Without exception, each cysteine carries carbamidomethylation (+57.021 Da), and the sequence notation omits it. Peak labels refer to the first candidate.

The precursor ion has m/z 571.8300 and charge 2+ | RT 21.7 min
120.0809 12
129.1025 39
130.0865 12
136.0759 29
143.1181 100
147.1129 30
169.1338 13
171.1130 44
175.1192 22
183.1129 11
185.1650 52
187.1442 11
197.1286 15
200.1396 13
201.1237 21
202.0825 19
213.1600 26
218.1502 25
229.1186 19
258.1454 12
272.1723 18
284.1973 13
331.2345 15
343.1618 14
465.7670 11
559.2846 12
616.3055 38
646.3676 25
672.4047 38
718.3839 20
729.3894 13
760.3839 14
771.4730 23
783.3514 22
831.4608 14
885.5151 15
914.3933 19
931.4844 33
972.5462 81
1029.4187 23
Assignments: 147.1129 = y1, 218.1502 = y2, 331.2345 = y3, 672.4047 = y6, 771.4730 = y7, 885.5151 = y8, 972.5462 = y9, 171.1130 = b2, 258.1454 = b3, 129.1025 = y1-H2O, 130.0865 = y1-NH3, 200.1396 = y2-H2O, 201.1237 = y2-NH3, 143.1181 = a2, 202.0825 = int(SN)
Suggested sequence: AVSNVNNIIAK
How sure: 0.99
Mods: none; Chemical formula: C49H87N15O16; Monoisotopic mass: 1141.6455 Da; Mass error: -0.1 ppm; Matched intensity: 49%; Bond coverage: 7 of 10; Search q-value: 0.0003; Order not shown by the fragments: A1-V2, N6-I8

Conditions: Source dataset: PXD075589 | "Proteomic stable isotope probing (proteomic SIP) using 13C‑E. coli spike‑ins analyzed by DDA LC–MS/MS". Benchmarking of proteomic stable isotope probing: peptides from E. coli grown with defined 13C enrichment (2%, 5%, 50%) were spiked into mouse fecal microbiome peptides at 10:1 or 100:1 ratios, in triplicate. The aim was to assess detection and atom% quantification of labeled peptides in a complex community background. Fecal and culture pellets lysed in SDS/DTT with sonication, TCA/acetone precipitation, urea resolubilisation, iodoacetamide alkylation, FASP trypsin digestion, desalting; spike-in mixes analysed by nanoLC-MS/MS (XSelect CSH C18) on Orbitrap Fusion in DDA mode. Sample conditions: organism: mouse gut microbiome with Escherichia coli spike-in; material: feces peptides spiked with E. coli peptides; treatment: 13C-labeled E. coli peptide spike-in; dose: 2 atom% 13C. Enzymatic digestion was performed using trypsin. Precursors were fragmented using HCD; instrument: Orbitrap Fusion.